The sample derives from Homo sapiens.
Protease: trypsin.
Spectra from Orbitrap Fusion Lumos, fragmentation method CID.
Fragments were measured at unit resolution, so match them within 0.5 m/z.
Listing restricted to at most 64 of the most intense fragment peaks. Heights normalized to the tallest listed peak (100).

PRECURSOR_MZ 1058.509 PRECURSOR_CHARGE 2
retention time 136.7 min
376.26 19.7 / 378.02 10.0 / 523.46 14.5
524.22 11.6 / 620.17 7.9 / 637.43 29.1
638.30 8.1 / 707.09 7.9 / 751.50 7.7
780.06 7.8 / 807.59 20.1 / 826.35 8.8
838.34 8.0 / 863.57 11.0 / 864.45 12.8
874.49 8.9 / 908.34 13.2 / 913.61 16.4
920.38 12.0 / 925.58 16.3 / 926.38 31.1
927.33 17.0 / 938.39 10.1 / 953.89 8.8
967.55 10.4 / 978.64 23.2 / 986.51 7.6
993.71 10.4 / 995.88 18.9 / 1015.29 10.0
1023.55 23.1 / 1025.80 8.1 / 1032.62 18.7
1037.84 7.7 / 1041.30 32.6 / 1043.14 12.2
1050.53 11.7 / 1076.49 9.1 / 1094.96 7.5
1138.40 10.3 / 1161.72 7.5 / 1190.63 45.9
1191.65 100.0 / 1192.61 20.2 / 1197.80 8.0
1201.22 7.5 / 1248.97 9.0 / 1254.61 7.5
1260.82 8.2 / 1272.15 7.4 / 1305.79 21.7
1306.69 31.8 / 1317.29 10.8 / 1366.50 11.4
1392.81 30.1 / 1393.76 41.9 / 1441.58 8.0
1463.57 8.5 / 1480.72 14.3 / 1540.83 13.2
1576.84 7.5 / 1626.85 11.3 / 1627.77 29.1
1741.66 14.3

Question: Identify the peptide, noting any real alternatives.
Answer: TC(cam)DISFSDPDDLLNFK(tmt) [confident, 99%]

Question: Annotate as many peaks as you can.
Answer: y1 at 376.26 | y2 at 523.46 | y3 at 637.43 | y3 isotope at 638.30 | y5 at 863.57 | b8-H2O at 908.34 | b8 at 926.38 | b8 isotope at 927.33 | y6 at 978.64 | b9 at 1023.55 | b10 at 1138.40 | y8 at 1190.63 | y9 at 1305.79 | b12 at 1366.50 | y10 at 1392.81 | b14-NH3 at 1576.84 | y12 at 1626.85

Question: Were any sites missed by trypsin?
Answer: Missed sites: 0.

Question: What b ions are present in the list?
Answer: b8, b9, b10 and b12.

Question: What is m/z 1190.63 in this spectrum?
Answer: m/z 1190.63 = y8; the last 8 residues (PDDLLNFK), charge 1+.